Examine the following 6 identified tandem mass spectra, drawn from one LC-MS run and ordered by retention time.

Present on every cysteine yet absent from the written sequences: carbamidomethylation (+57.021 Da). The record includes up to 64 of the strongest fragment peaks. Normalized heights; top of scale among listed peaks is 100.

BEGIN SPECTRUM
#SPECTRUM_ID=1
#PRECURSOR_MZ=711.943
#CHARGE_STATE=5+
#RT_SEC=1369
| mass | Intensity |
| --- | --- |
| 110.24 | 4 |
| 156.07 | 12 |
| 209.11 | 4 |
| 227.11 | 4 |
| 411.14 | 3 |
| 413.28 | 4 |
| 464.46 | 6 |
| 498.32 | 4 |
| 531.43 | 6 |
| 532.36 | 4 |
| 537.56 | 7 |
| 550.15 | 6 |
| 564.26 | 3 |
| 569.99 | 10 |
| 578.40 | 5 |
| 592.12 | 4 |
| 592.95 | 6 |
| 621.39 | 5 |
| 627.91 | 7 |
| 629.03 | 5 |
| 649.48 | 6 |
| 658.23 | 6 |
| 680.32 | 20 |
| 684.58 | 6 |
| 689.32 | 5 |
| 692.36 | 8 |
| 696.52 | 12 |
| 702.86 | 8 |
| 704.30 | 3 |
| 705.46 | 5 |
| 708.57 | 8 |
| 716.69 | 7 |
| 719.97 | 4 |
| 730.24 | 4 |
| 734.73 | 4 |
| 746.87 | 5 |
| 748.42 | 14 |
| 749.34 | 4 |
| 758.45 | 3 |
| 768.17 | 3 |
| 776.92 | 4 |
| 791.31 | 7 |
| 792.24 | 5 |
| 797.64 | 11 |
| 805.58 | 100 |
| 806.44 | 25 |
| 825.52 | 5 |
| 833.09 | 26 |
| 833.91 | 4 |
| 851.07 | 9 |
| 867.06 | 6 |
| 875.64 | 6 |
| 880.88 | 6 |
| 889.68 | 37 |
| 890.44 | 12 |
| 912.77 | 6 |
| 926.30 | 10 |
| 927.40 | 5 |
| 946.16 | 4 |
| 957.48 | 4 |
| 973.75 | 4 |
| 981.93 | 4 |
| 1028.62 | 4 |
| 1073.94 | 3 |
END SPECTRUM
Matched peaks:
156.07: y1 +H
227.11: y2 +A
413.28: y4 +GE
550.15: y5 +H
621.39: y6 +A
692.36: y7 +A
957.48: y9 +HQ
696.52: y13^2
797.64: y15^2 +TT
833.09: y16^2 +A
926.30: b9
748.42: b15^2
805.58: b16^2 +N
569.99: b5 or b17^3
889.68: y17^2 or b18^2
927.40: b9 M+1
Possible sequences:
1) IDRANPGSDSRPTAGNPALATTHAPEHQAAHGEAH with an M+1 precursor - fairly confident
2) IDRANPGSDSRPTAGN(+0.98)PALATTHAPEHQAAHGEAH - doubtful

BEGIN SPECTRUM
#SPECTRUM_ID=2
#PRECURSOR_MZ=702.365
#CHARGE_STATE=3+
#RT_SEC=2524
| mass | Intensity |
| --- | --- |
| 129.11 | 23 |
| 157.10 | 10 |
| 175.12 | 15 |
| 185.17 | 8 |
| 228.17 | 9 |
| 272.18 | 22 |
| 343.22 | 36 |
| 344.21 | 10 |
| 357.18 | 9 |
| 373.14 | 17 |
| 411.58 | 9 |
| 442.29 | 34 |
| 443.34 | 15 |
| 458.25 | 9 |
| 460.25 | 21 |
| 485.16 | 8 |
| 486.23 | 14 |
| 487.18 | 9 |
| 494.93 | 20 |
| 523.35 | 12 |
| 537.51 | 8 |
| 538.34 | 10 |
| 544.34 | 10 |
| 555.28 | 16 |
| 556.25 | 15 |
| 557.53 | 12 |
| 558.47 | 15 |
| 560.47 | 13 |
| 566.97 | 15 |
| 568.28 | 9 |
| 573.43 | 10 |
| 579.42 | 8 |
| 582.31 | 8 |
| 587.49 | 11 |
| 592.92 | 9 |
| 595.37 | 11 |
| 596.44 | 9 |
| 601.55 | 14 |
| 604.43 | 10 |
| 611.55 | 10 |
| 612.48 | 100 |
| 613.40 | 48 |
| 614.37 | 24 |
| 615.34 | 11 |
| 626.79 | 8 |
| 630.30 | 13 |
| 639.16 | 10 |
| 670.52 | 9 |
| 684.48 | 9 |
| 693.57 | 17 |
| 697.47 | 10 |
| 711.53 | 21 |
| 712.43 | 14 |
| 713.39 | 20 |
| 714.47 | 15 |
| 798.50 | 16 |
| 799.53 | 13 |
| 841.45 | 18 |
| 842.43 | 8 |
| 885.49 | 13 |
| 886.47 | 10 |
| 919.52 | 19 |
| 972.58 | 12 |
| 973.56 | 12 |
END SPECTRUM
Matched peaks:
175.12: y1 +R
272.18: y2 +P
343.22: y3 +A
442.29: y4 +V
555.28: y5 +L
612.48: y6 +G
711.53: y7 +V
798.50: y8 +S
885.49: y9 +S
972.58: y10 +S
228.17: b2 +KV
713.39: b7
357.18: b7^2
841.45: b8 +Q
494.93: b9^2 +M(+15.99)
523.35: b10^2 +G
566.97: b11^2 +S
697.47: b14^2 +SSS
157.10: y1-18
538.34: y5-17
595.37: y6-17
613.40: y6 M+1
842.43: b8 M+1
Possible sequences:
1) KVADAEVQM(+15.99)GSSSSVGLVAPR with an M+1 precursor - confident

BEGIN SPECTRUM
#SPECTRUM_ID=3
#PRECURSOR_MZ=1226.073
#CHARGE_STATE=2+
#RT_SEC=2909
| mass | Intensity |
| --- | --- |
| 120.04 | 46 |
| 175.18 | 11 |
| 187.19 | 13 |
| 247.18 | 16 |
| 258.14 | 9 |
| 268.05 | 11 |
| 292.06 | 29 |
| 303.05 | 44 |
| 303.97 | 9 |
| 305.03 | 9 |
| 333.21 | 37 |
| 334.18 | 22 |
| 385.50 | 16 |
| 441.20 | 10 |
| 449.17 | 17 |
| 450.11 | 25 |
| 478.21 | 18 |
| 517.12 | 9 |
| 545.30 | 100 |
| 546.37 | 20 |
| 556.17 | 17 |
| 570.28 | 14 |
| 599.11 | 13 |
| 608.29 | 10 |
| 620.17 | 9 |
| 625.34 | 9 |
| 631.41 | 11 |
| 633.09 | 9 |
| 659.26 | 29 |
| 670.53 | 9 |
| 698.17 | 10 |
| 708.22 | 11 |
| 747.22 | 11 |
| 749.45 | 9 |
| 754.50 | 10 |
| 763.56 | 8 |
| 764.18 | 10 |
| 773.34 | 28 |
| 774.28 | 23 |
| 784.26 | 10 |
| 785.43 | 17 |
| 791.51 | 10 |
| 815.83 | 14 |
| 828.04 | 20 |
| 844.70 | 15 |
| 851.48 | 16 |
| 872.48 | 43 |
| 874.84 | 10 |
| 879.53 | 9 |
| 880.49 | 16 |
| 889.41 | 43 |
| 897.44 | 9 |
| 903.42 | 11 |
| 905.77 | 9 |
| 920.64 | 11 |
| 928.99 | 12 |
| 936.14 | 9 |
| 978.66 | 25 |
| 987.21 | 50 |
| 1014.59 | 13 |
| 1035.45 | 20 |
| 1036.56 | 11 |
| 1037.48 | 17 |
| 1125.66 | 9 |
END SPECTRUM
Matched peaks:
175.18: y1 +R
333.21: y3 +GT
545.30: y5 +PD
659.26: y6 +N
773.34: y7 +N
872.48: y8 +V
1035.45: y9 +Y
815.83: y15^2
987.21: y19^2
292.06: b3 +SGF
478.21: b5 +VS
258.14: y2-18
889.41: a10
120.04: immonium F
546.37: y5 M+1
1036.56: y9 M+1
Possible sequences:
1) SGFVSPTSGPNANAQYVNNPDGTR with an M+1 precursor - fairly confident

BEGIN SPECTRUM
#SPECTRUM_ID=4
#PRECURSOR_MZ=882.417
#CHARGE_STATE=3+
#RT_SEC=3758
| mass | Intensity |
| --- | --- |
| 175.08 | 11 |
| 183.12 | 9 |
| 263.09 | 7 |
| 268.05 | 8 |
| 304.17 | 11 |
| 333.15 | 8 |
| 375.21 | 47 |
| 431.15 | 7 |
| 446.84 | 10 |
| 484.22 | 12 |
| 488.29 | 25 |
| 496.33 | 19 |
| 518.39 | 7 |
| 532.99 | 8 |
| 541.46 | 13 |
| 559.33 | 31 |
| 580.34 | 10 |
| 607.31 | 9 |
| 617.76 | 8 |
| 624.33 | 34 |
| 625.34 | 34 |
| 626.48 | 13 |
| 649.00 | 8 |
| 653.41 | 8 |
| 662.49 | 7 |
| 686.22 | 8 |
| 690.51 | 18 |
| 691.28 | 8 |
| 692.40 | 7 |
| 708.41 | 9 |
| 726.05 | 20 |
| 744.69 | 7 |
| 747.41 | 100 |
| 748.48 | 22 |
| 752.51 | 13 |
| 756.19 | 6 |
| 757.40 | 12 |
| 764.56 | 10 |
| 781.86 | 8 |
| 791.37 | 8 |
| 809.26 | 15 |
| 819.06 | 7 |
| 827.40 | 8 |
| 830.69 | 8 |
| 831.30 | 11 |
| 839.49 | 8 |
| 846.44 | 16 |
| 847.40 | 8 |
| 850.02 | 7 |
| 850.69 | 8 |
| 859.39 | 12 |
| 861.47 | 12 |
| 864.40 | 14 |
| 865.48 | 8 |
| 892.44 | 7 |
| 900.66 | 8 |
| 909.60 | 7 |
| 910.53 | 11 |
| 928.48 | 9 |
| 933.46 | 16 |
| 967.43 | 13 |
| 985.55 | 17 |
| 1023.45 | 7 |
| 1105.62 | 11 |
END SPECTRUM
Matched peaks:
175.08: y1 +R
304.17: y2 +E
375.21: y3 +A
488.29: y4 +I
559.33: y5 +A
690.51: y6 +M
747.41: y7 +G
846.44: y8 +V
933.46: y9 +S
1105.62: y11 +GN(+0.98)
726.05: y15^2
831.30: y17^2 +PL
859.39: y18^2 +G
496.33: b5
625.34: b6 +E
827.40: b8 +TT
928.48: b9 +T
985.55: b10 +G
662.49: b14^2
900.66: b19^2
607.31: b6-18
708.41: b7-18
967.43: b10-18
626.48: b6 M+1
748.48: y7 M+1
847.40: y8 M+1
Possible sequences:
1) HTTGVETTTGPLGAGCGN(+0.98)SVGMAIAER - fairly confident

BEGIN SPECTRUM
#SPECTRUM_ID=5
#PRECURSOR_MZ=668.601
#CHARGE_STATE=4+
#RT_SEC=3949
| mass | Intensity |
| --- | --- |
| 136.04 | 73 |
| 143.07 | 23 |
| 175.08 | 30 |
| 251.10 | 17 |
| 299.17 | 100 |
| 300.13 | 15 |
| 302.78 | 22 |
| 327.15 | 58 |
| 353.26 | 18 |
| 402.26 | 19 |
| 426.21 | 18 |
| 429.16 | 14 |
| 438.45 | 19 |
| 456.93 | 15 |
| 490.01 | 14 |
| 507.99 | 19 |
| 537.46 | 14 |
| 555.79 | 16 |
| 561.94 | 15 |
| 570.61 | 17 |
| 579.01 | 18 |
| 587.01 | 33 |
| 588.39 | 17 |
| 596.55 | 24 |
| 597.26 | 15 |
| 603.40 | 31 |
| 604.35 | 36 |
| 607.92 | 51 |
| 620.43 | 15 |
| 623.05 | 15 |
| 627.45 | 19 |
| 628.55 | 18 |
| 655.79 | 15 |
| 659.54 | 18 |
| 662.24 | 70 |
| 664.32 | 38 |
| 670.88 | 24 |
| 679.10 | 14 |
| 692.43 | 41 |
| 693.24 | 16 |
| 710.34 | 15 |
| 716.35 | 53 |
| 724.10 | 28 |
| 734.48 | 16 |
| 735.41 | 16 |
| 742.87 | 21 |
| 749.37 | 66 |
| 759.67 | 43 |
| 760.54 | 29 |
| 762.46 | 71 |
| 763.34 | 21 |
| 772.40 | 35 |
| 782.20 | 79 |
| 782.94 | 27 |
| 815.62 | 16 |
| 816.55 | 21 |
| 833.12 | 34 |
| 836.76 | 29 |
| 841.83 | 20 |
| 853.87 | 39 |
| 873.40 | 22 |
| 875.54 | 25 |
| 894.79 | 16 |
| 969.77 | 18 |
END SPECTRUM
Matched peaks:
175.08: y1 +R
402.26: y3 +KV
604.35: y5 +SD
302.78: y5^2
353.26: y6^2 +T
762.46: y7 +G
875.54: y8 +L
734.48: y13^2
969.77: y17^2
692.43: y18^3 +H
716.35: y19^3 +A
749.37: y20^3 +V
782.20: y21^3 +V
327.15: b2 +YY
426.21: b3 +V
670.88: b11^2
841.83: b14^2 +IQT
299.17: a2
438.45: y8^2 or y12-18^3
833.12: b22^3 or b14-18^2
136.04: immonium Y
763.34: y7 M+1
Possible sequences:
1) YYVVAHEFGHHIQTLLGTSDKVR with an M+1 precursor - confident

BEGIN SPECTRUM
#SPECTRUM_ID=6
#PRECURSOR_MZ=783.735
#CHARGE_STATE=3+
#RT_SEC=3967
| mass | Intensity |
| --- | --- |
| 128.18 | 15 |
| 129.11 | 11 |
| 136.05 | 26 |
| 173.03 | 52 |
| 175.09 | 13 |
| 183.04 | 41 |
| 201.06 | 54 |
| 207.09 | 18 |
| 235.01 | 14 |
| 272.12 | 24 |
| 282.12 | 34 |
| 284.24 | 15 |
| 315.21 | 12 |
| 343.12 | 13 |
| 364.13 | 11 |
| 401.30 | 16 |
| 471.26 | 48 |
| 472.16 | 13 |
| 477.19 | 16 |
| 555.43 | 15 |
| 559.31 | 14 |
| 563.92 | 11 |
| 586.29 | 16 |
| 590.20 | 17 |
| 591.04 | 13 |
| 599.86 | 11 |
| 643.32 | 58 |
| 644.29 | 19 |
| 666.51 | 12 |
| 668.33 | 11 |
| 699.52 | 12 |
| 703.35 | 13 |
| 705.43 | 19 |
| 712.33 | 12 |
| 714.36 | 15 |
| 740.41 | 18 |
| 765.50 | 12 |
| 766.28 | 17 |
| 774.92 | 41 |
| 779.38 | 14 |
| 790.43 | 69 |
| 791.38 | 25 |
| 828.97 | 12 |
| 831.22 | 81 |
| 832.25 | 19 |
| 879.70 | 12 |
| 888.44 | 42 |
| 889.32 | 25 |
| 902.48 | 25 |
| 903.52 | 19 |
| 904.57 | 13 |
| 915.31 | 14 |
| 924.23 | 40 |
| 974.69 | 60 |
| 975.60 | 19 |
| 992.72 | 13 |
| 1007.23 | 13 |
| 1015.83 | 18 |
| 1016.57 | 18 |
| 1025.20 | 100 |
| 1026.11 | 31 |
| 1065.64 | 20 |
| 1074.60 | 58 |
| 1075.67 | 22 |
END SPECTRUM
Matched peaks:
175.09: y1 +R
272.12: y2 +P
343.12: y3 +A
471.26: y4 +Q
586.29: y5 +D
643.32: y6 +G
790.43: y7 +F
831.22: y16^2
888.44: y17^2 +D
924.23: y18^2 +A
974.69: y19^2 +T
1025.20: y20^2 +T
1074.60: y21^2 +V
201.06: b2 +VT
401.30: b4 +VT
559.31: b11^2
1065.64: y21-18^2
599.86: b12-18^2
714.36: b15-18^2
173.03: a2
472.16: y4 M+1
791.38: y7 M+1
Possible sequences:
1) VTVTTADGERSVAGTLFGDQAPR with an M+1 precursor - confident

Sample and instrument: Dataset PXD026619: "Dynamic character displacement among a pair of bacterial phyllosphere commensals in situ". Organisms in this study: Rhizobium sp. Leaf68 and Sphingomonas sp. Leaf257. Two leaf commensal bacteria, Sphingomonas Leaf257 and Rhizobium Leaf68, were recovered from Arabidopsis phyllosphere after mono- or co-colonization and their proteomes compared. Growth on agar served as a reference to in planta conditions. The aim was to test whether co-occurrence shifts proteome allocation. Proteolysis: trypsin. Peptides were fragmented with HCD and the spectra were recorded on Orbitrap Fusion. Fragment tolerance: 0.5 m/z.